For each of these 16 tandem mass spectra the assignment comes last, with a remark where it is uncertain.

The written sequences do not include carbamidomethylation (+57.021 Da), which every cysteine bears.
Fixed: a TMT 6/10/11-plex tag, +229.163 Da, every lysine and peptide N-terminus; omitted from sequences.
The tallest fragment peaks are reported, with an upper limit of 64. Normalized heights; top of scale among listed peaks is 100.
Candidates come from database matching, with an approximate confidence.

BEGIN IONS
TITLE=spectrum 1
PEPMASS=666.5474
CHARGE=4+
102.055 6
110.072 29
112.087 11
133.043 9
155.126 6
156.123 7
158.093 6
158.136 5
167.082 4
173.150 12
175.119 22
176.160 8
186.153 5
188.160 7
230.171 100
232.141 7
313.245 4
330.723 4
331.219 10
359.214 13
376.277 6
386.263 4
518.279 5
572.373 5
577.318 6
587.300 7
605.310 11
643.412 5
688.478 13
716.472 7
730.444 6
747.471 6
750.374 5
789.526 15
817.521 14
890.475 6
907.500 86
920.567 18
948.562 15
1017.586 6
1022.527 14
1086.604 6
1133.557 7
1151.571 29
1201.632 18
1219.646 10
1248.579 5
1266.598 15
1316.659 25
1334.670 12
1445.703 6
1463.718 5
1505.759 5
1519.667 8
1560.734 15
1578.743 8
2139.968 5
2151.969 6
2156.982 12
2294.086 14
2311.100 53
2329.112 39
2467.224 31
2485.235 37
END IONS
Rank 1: EKTMS[Phospho]S[Phospho]DDEDCSAKGR
Est. probability: 0.99
Elemental formula: C92[13C]12H176N25[15N]3O44P2S2; Bond coverage: 12 of 15; Protein match: Integrator complex subunit 10 (INTS10, Q9NVR2); Residues: 377-392; Precursor neutral mass: 2662.160 Da
Fragment matches:
y1: 175.119
y2: 232.141
y4++: 330.723
y5: 747.471
y6: 907.500
y7: 1022.527
y8: 1151.571
y9: 1266.598
b1: 359.214
b2: 716.472
b3: 817.521
b4: 948.562
y1-NH3: 158.093
y3-NH3: 572.373
y4-NH3: 643.412
y5-NH3: 730.444
y6-NH3: 890.475
y8-H2O: 1133.557
y9-H2O: 1248.579
b5-H3PO4: 1017.586
a1: 331.219
a2: 688.478
a3: 789.526
a4: 920.567
immonium E: 102.055
immonium R-NH3: 112.087
immonium C(cam): 133.043
intact tag: 230.171

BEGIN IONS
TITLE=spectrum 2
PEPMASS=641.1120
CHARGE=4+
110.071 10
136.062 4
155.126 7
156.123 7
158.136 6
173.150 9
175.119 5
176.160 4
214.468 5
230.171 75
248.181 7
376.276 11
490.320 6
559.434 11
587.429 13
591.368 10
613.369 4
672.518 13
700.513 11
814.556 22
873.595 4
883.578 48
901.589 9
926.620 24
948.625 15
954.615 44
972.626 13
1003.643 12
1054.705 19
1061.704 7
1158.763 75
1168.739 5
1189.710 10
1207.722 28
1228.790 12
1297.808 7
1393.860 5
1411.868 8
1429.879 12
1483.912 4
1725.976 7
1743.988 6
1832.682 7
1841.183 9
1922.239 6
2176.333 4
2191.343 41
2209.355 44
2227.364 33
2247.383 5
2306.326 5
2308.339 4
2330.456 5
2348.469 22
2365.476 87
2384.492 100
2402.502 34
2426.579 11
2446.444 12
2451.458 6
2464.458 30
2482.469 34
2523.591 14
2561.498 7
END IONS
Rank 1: KINSAPS[Phospho]S[Phospho]PIKTNK
Est. probability: 0.95
Elemental formula: C96[13C]16H195N23[15N]4O35P2; Bond coverage: 11 of 13; Protein match: Transcription factor E2F8 (E2F8, A0AVK6); Residues: 410-423; Precursor neutral mass: 2560.419 Da
Fragment matches:
y1: 376.276
y2: 490.320
y3: 591.368
y4: 948.625
y5: 1061.704
y6: 1158.763
b1: 587.429
b2: 700.513
b3: 814.556
b4: 901.589
b5: 972.626
b4-H2O: 883.578
b5-H2O: 954.615
a1: 559.434
a2: 672.518
a4: 873.595
intact tag: 230.171

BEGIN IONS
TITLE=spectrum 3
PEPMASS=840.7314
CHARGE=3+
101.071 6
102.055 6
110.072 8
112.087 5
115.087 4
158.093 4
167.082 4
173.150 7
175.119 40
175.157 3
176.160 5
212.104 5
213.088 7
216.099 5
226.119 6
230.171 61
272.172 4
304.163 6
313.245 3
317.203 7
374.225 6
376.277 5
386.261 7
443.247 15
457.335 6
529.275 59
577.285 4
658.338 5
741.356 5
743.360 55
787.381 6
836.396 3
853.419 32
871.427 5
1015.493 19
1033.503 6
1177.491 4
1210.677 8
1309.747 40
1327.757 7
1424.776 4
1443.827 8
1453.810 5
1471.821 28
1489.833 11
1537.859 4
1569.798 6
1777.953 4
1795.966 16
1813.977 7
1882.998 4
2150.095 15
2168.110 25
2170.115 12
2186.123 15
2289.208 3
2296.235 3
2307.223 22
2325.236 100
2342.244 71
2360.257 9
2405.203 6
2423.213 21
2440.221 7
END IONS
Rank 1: SGS[Phospho]SQELDVKPSAS[Phospho]PQER
Est. probability: 0.70
Could also be: SGSS[Phospho]QELDVKPSAS[Phospho]PQER (0.15); SGS[Phospho]SQELDVKPS[Phospho]ASPQER (0.10)
Protein match: Serine/arginine repetitive matrix protein 2 (SRRM2, Q9UQ35); Residues: 1539-1556; Precursor neutral mass: 2519.172 Da
Fragment matches, taking the likeliest candidate:
y1: 175.119
y2: 304.163
y4: 529.275
b1: 317.203
b2: 374.225
b10: 1569.798
y1-NH3: 158.093
y8-H3PO4: 853.419
y9-H3PO4: 1210.677
y10-H3PO4: 1309.747
y11-H3PO4: 1424.776
y12-H3PO4: 1537.859
b3-H3PO4: 443.247
b5-H3PO4: 658.338
b6-H3PO4: 787.381
b8-H3PO4: 1015.493
b10-H3PO4: 1471.821
immonium Q: 101.071
immonium E: 102.055
immonium R-NH3: 112.087
intact tag: 230.171

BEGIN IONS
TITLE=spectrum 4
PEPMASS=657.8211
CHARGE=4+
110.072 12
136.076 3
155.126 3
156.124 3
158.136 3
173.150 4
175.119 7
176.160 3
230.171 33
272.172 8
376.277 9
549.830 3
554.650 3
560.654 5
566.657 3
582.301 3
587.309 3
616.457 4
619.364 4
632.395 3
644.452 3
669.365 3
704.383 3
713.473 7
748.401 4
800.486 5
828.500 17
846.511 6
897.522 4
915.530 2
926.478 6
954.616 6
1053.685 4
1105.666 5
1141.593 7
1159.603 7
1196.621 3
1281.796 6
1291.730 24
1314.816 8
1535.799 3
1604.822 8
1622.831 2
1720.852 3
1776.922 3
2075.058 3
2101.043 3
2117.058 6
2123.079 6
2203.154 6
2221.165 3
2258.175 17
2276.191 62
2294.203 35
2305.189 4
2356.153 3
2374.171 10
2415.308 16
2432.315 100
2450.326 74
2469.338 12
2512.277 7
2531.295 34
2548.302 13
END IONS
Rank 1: GKS[Phospho]DS[Phospho]EDGEKENEK
Est. probability: 0.90
Elemental formula: C92[13C]16H180N22[15N]4O44P2; Bond coverage: 8 of 13; Protein match: AP-3 complex subunit beta-1 (AP3B1, O00203); Residues: 748-761; Precursor neutral mass: 2627.255 Da
Fragment matches:
y1: 376.277
y3: 619.364
y4: 748.401
y5: 1105.666
y7: 1291.730
y9: 1535.799
b2: 644.452
b4: 926.478
y10-H3PO4: 1604.822
b3-H3PO4: 713.473
b4-H3PO4: 828.500
a2: 616.457
intact tag: 230.171

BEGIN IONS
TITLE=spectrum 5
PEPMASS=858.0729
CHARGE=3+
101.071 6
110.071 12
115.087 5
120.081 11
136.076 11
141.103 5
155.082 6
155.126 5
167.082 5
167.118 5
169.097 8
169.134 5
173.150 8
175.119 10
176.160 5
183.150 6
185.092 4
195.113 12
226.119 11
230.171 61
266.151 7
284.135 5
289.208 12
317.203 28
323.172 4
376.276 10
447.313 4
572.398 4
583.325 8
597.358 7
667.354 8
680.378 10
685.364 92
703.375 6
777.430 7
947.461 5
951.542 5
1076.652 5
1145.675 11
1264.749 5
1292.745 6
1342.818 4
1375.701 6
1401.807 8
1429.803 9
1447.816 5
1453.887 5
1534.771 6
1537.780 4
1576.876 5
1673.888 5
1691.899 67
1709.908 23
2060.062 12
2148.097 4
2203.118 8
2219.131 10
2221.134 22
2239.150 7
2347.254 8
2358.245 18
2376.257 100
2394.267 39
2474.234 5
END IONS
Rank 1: SPTFGKS[Phospho]FHFDPLS[Phospho]SGSR
Est. probability: 0.35
Could also be: SPTFGKS[Phospho]FHFDPLSS[Phospho]GSR (0.35); SPTFGKS[Phospho]FHFDPLSSGS[Phospho]R (0.15); another sequence or form (0.15)
Protein match: Palmitoyltransferase ZDHHC5 (ZDHHC5, Q9C0B5); Residues: 409-426; Precursor neutral mass: 2571.197 Da
Fragment matches, taking the likeliest candidate:
y1: 175.119
b1: 317.203
b6: 1076.652
y7-H3PO4: 685.364
y9-H3PO4: 947.461
b7-H3PO4: 1145.675
b8-H3PO4: 1292.745
b9-H3PO4: 1429.803
b10-H3PO4: 1576.876
b11-H3PO4: 1691.899
a1: 289.208
immonium H: 110.071
immonium F: 120.081
intact tag: 230.171

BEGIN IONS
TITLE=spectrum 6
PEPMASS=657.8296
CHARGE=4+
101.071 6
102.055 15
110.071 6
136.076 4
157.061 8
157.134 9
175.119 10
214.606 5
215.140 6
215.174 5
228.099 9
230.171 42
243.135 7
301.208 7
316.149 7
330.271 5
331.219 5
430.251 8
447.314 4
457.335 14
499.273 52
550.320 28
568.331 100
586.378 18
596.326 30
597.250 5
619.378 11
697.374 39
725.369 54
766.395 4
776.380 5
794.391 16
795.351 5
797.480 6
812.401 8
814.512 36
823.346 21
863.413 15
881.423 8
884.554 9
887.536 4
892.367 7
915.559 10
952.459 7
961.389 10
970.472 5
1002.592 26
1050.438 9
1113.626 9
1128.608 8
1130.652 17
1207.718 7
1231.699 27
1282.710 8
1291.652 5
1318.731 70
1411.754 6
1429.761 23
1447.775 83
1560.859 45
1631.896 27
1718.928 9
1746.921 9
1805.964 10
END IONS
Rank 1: AES[Phospho]PESSAIESTQSTPQKGR
Est. probability: 0.99
Elemental formula: C100[13C]8H181N28[15N]2O43P; Bond coverage: 15 of 19; Protein match: Sister chromatid cohesion protein PDS5 homolog B (PDS5B, Q9NTI5); Residues: 1356-1375; Precursor neutral mass: 2627.289 Da
Fragment matches:
y1: 175.119
y5: 814.512
y6: 915.559
y7: 1002.592
y8: 1130.652
y9: 1231.699
y10: 1318.731
y11: 1447.775
y12: 1560.859
y13: 1631.896
y14: 1718.928
y15: 1805.964
b1: 301.208
b2: 430.251
b3: 597.250
b5: 823.346
y5-NH3: 797.480
y8-NH3: 1113.626
y11-H2O: 1429.761
b3-H3PO4: 499.273
b4-H3PO4: 596.326
b5-H3PO4: 725.369
b6-H3PO4: 812.401
b6-H2O: 892.367
b8-H3PO4: 970.472
b8-H2O: 1050.438
a5: 795.351
int IE-CO: 215.140
int IE: 243.135
immonium Q: 101.071
immonium E: 102.055
intact tag: 230.171

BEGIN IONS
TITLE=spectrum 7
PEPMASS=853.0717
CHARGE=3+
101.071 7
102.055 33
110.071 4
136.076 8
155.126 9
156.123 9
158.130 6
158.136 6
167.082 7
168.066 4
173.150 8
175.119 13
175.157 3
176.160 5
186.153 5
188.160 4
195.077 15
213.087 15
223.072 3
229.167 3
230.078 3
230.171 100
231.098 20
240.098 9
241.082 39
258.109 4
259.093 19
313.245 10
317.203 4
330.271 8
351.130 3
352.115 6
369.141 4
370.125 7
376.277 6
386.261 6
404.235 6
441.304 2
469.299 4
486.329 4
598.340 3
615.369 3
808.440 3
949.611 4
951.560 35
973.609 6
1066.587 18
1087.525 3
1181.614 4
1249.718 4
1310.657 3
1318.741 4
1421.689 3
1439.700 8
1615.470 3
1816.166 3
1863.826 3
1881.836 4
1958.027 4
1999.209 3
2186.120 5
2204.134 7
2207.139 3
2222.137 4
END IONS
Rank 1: SSPS[Phospho]TGSLDS[Phospho]GNESKEK
Est. probability: 0.30
Could also be: SSPST[Phospho]GSLDS[Phospho]GNESKEK (0.20); SSPSTGS[Phospho]LDS[Phospho]GNESKEK (0.15); SSPS[Phospho]TGS[Phospho]LDSGNESKEK (0.05); another sequence or form (0.30)
Precursor neutral mass: 2556.193 Da
Fragment matches, taking the likeliest candidate:
y1: 376.277
y4: 949.611
y7: 1249.718
b1: 317.203
b2: 404.235
y8-H3PO4: 1318.741
immonium E: 102.055
intact tag: 230.171

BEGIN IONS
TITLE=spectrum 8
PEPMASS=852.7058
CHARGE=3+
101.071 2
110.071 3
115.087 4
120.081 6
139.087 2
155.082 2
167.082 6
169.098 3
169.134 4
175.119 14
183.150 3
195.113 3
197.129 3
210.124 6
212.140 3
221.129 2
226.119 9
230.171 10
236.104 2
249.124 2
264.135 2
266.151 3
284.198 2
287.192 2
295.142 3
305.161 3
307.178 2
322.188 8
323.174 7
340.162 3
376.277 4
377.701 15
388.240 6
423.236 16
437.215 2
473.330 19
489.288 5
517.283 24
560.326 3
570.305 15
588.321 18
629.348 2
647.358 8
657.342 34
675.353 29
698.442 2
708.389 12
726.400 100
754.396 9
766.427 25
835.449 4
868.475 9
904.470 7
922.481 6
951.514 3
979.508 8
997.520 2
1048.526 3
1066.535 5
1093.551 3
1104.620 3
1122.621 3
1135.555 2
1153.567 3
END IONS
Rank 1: GTEAS[Phospho]PPQNNSGSSS[Phospho]PVFTFR
Est. probability: 0.80
Could also be: GTEASPPQNNS[Phospho]GSSS[Phospho]PVFTFR (0.15)
Protein match: Calmodulin-regulated spectrin-associated protein 3 (CAMSAP3, Q9P1Y5); Residues: 337-357; Precursor neutral mass: 2555.096 Da
Fragment matches, taking the likeliest candidate:
y1: 175.119
y2: 322.188
y3: 423.236
y4: 570.305
y6: 766.427
b1: 287.192
b2: 388.240
b3: 517.283
b4: 588.321
y2-NH3: 305.161
y7-H3PO4: 835.449
y8-H3PO4: 922.481
y10-H3PO4: 1066.535
y11-H3PO4: 1153.567
b5-H3PO4: 657.342
b6-H3PO4: 754.396
b8-H3PO4: 979.508
b9-H3PO4: 1093.551
a3: 489.288
a4: 560.326
int PV-CO: 169.134
int PP: 195.113
int PV: 197.129
int FT-CO: 221.129
int PQ: 226.119
int FT: 249.124
int PPQ: 323.174
int PQN: 340.162
int PPQN: 437.215
immonium Q: 101.071
immonium F: 120.081
intact tag: 230.171

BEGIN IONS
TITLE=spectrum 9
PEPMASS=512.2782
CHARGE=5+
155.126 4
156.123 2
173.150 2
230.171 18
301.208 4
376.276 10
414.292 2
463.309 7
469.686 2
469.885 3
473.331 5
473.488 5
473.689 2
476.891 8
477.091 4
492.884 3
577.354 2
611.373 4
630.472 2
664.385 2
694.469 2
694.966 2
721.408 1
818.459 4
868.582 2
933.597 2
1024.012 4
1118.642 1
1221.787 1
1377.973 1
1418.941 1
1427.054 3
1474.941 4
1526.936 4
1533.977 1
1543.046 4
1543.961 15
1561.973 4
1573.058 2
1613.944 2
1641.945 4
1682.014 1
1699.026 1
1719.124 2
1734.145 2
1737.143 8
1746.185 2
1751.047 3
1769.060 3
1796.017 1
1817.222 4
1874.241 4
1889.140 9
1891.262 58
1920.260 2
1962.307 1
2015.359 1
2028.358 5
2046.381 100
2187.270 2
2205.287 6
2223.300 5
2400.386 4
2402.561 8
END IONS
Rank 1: ALQS[Phospho]PKRPRS[Phospho]PGSNSK
Est. probability: 0.90
Elemental formula: C95[13C]12H186N29[15N]3O35P2; Bond coverage: 8 of 15; Protein match: General transcription factor II-I (GTF2I, P78347); Residues: 665-680; Precursor neutral mass: 2556.355 Da
Fragment matches:
y1: 376.276
y2: 463.309
y3: 577.354
y4: 664.385
y5: 721.408
y6: 818.459
b1: 301.208
b2: 414.292
y12-H3PO4: 1751.047
b4-H3PO4: 611.373
b7-H3PO4: 1221.787
b9-H3PO4: 1474.941
b10-H3PO4: 1641.945
b12-H3PO4: 1796.017
intact tag: 230.171

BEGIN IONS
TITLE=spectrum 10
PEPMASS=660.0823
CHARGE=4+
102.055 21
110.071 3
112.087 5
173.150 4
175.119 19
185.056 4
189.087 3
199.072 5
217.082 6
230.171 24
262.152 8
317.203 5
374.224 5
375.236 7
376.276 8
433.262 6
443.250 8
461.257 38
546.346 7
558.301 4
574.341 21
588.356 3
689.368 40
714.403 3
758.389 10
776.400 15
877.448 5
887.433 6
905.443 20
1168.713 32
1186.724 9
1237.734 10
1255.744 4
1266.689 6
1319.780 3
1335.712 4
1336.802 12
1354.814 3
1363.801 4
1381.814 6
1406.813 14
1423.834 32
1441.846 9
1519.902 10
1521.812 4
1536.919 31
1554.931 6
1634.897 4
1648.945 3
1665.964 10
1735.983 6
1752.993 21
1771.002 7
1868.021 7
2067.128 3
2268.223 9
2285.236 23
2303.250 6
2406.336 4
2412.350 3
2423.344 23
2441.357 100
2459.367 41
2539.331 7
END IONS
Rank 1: SGSLDSELS[Phospho]VSPKRNS[Phospho]ISR
Est. probability: 0.80
Could also be: SGSLDSELSVS[Phospho]PKRNS[Phospho]ISR (0.10)
Protein match: A-kinase anchor protein 13 (AKAP13, Q12802); Residues: 2718-2736; Precursor neutral mass: 2636.300 Da
Fragment matches, taking the likeliest candidate:
y1: 175.119
y2: 262.152
y3: 375.236
y8: 1266.689
b1: 317.203
b2: 374.224
b3: 461.257
b4: 574.341
b5: 689.368
b6: 776.400
b7: 905.443
y5-H3PO4: 558.301
y6-H3PO4: 714.403
y8-H3PO4: 1168.713
y9-H3PO4: 1255.744
y9-H2O: 1335.712
y10-H3PO4: 1354.814
y11-H3PO4: 1521.812
y12-H3PO4: 1634.897
b3-H2O: 443.250
b6-H2O: 758.389
b7-H2O: 887.433
a3: 433.262
a4: 546.346
a7: 877.448
immonium E: 102.055
immonium R-NH3: 112.087
intact tag: 230.171

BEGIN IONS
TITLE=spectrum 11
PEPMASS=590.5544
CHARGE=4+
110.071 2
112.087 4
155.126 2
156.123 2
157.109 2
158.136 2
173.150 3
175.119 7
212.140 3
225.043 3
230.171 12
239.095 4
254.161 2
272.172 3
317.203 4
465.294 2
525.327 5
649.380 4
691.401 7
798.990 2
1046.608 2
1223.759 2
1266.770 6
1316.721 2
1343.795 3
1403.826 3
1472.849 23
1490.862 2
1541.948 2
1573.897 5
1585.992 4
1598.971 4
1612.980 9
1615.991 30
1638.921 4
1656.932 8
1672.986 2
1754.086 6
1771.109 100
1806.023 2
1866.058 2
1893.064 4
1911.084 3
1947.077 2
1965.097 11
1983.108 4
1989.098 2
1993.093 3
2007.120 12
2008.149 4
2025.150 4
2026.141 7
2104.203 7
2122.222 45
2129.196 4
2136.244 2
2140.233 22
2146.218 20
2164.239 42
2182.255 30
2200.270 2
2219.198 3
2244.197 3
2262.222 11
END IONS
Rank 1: SPQPNKRHS[Phospho]PS[Phospho]PRPR
Est. probability: 0.90
Elemental formula: C89[13C]8H163N31[15N]2O31P2; Bond coverage: 6 of 14; Protein match: Serine/arginine repetitive matrix protein 1 (SRRM1, Q8IYB3); Residues: 675-689; Precursor neutral mass: 2358.188 Da
Fragment matches:
y1: 175.119
y2: 272.172
y4: 525.327
b1: 317.203
b7: 1266.770
b8: 1403.826
y1-H2O: 157.109
y2-H2O: 254.161
y6-H3PO4: 691.401
b9-H3PO4: 1472.849
immonium H: 110.071
immonium R-NH3: 112.087
intact tag: 230.171

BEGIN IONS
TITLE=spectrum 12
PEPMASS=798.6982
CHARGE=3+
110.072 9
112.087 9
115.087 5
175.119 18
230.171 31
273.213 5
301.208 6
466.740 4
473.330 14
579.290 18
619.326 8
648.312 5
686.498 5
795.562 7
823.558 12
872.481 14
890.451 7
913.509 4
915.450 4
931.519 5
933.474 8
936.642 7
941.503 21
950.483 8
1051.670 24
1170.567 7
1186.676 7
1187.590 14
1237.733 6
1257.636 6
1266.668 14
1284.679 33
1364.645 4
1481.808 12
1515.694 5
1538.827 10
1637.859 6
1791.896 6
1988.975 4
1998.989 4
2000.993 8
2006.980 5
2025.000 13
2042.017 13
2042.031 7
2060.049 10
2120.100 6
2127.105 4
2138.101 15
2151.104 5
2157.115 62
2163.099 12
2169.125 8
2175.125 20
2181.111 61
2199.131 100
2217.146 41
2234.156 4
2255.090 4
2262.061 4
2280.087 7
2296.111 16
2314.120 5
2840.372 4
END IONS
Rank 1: ASSSGPRS[Phospho]PLDQRS[Phospho]PYGSR
Est. probability: 0.90
Elemental formula: C90[13C]4H155N30[15N]O38P2; Bond coverage: 6 of 18; Protein match: Chromodomain-helicase-DNA-binding protein 1 (CHD1, O14646); Residues: 1670-1688; Precursor neutral mass: 2393.073 Da
Fragment matches:
y1: 175.119
y5: 579.290
b1: 301.208
b5: 619.326
b7: 872.481
b11: 1364.645
y6-H3PO4: 648.312
y8-H3PO4++: 466.740
y11-H3PO4: 1257.636
b8-H3PO4: 941.503
b11-H3PO4: 1266.668
a1: 273.213
immonium R-NH3: 112.087
intact tag: 230.171

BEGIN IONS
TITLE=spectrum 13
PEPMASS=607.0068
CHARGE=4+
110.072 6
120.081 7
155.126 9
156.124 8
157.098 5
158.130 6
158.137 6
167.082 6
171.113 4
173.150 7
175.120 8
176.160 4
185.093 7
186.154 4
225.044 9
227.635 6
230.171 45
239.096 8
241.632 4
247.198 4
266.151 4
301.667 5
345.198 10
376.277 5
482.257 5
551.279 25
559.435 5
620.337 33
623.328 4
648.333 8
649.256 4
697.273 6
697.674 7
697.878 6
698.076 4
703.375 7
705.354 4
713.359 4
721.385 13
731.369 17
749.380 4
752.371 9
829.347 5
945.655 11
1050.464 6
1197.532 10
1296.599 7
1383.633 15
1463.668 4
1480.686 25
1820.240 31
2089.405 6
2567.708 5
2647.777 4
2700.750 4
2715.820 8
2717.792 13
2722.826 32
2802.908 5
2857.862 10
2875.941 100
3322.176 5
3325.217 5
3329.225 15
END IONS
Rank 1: DHS[Phospho]PTPSVFNS[Phospho]DEERYR
Est. probability: 0.98
Elemental formula: C94[13C]4H148N27[15N]O40P2; Bond coverage: 6 of 16; Protein match: Pre-mRNA 3'-end-processing factor FIP1 (FIP1L1, Q6UN15); Residues: 490-506; Precursor neutral mass: 2423.998 Da
Fragment matches:
y1: 175.120
y4: 623.328
y5: 752.371
b1: 345.198
b2: 482.257
b2++: 241.632
b3: 649.256
y8-H3PO4: 1050.464
y9-H3PO4: 1197.532
y10-H3PO4: 1296.599
y11-H3PO4: 1383.633
y12-H3PO4: 1480.686
b3-H3PO4: 551.279
b4-H3PO4: 648.333
b5-H3PO4: 749.380
b5-H2O: 829.347
immonium H: 110.072
immonium F: 120.081
intact tag: 230.171

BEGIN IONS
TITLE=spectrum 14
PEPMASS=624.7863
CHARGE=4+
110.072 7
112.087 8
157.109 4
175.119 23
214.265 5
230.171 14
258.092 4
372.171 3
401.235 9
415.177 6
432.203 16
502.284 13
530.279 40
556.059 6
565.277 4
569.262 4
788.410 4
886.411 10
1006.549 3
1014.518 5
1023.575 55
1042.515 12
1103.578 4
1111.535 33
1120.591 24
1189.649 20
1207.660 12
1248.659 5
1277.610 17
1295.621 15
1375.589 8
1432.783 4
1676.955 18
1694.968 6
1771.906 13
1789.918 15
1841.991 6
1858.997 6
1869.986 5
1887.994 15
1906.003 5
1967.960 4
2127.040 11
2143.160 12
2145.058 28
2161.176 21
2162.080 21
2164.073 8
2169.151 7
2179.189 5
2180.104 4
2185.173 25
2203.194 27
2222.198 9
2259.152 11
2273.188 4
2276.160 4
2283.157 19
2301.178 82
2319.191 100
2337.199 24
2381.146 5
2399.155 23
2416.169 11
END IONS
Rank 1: GNEPGSDRS[Phospho]PS[Phospho]PKHPCR
Est. probability: 0.90
Could also be: GNEPGS[Phospho]DRSPS[Phospho]PKHPCR (0.05)
Elemental formula: C91[13C]8H162N30[15N]2O37P2S; Bond coverage: 8 of 16; Protein match: Isoform 5 of Regulation of nuclear pre-mRNA domain-containing protein 2 (RPRD2, Q5VT52-5); Residues: 894-910; Precursor neutral mass: 2495.116 Da
Fragment matches, taking the likeliest candidate:
y1: 175.119
y3: 432.203
y4: 569.262
y6: 1023.575
b2: 401.235
b3: 530.279
b7: 886.411
b8: 1042.515
y1-H2O: 157.109
y3-NH3: 415.177
y6-NH3: 1006.549
y8-H3PO4: 1189.649
b9-H3PO4: 1111.535
b11-H3PO4: 1375.589
a3: 502.284
a8: 1014.518
immonium H: 110.072
immonium R-NH3: 112.087
intact tag: 230.171

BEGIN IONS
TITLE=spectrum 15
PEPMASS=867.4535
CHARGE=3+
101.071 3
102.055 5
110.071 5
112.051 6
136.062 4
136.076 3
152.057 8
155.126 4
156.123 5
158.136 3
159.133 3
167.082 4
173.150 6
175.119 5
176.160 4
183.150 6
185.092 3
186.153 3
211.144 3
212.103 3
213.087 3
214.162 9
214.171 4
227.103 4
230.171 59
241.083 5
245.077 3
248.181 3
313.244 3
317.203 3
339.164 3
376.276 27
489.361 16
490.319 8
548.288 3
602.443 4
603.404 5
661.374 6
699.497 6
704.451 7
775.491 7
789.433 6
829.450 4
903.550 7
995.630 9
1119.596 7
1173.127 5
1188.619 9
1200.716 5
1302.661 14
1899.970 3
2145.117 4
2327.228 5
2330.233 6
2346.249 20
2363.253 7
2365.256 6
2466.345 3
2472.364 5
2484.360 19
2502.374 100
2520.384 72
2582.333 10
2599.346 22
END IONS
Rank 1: SSSGLQSSRS[Phospho]NPSIQATLNK
Est. probability: 0.85
Could also be: SSSGLQS[Phospho]SRSNPSIQATLNK (0.05); SSSGLQSS[Phospho]RSNPSIQATLNK (0.05)
Elemental formula: C99[13C]8H185N30[15N]2O40P; Bond coverage: 12 of 19; Protein match: CREB-regulated transcription coactivator 3 (CRTC3, Q6UUV7); Residues: 320-339; Precursor neutral mass: 2599.339 Da
Fragment matches, taking the likeliest candidate:
y1: 376.276
y2: 490.319
y3: 603.404
y4: 704.451
y5: 775.491
y6: 903.550
y9: 1200.716
b1: 317.203
b4: 548.288
b5: 661.374
b6: 789.433
b9: 1119.596
b10-H3PO4: 1188.619
b11-H3PO4: 1302.661
b17-H3PO4: 1899.970
immonium Q: 101.071
intact tag: 230.171

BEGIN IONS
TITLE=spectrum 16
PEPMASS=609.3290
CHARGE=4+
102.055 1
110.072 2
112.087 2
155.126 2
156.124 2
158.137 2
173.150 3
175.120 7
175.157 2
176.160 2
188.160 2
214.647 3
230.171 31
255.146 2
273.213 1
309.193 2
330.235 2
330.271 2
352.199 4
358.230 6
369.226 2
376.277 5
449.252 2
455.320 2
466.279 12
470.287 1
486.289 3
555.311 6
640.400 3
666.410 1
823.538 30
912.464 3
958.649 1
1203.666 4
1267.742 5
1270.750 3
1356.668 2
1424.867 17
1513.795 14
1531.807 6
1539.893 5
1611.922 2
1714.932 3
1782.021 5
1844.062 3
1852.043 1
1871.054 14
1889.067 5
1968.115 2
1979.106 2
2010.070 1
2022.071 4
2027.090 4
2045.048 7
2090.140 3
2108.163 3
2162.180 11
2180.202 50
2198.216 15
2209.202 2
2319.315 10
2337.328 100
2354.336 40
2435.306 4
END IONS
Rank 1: QQS[Phospho]IEDKEDKPPPR
Est. probability: 0.99
Elemental formula: C94[13C]12H176N24[15N]3O35P; Bond coverage: 9 of 13; Protein match: Protein PRRC2B (PRRC2B, Q5JSZ5); Residues: 478-491; Precursor neutral mass: 2433.287 Da
Fragment matches:
y1: 175.120
y3: 369.226
y4: 466.279
y5: 823.538
y8: 1424.867
y9: 1539.893
y11: 1782.021
b1: 358.230
b2: 486.289
y2-NH3: 255.146
y3-NH3: 352.199
y4-NH3: 449.252
y13-H3PO4: 1979.106
b3-H3PO4: 555.311
b6-H3PO4: 912.464
b9-H3PO4: 1513.795
b10-H3PO4: 1871.054
b11-H3PO4: 1968.115
a1: 330.235
immonium E: 102.055
immonium R-NH3: 112.087
intact tag: 230.171

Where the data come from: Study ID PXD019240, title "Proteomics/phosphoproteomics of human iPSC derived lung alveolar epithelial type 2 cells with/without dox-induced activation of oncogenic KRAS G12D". The sample analysed here came from Homo sapiens. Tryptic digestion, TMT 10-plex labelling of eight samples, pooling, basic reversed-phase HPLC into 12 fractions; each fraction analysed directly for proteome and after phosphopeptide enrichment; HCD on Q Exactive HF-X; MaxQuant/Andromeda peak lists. The protein sample was treated with trypsin for digestion. Mass spectrometer: Q Exactive HF-X. Fragments with a clear isotope pattern were recalculated as singly charged ions.